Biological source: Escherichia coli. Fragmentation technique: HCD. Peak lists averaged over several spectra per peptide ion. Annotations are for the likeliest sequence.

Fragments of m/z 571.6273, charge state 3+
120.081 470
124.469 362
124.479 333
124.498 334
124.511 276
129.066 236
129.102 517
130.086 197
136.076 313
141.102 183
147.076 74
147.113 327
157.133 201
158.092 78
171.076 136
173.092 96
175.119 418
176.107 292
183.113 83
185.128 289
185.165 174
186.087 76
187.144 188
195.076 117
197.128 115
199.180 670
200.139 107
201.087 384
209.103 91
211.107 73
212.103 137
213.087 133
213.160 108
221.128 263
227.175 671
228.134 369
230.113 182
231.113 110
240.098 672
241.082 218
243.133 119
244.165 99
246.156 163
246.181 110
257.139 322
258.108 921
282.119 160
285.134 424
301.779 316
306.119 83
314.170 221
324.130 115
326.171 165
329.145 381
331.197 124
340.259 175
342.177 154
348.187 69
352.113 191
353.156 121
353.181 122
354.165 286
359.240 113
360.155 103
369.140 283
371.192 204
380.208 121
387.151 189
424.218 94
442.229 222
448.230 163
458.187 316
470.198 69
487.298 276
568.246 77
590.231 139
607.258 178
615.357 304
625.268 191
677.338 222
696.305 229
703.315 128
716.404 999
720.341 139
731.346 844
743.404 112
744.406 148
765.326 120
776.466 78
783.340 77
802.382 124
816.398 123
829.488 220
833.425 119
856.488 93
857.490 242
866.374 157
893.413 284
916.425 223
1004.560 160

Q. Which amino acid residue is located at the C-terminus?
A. That is arginine (R).

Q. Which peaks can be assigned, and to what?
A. 175.119 y1 +R | 246.156 y2 +A | 359.240 y3 +L | 487.298 y4 +Q | 615.357 y5 +Q | 716.404 y6 +T | 829.488 y7 +I | 282.119 b3 +SGH | 353.156 b4 +A | 568.246 b6 +SQ | 625.268 b7 +G | 696.305 b8 +A | 783.340 b9 +S | 158.092 y1-NH3 | 607.258 b7-H2O | 765.326 b9-H2O | 866.374 b10-H2O

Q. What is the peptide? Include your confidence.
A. SGHASQGASTITQQLAR (99%)

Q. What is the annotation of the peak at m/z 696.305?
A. The annotation at m/z 696.305 is b8, which stands for the first 8 residues (SGHASQGA), charge 1+.

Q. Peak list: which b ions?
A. b3, b4, b6, b7, b8 and b9.

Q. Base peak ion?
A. The peak at m/z 716.404 comes from y6, that is, the last 6 residues (TQQLAR), charge 1+.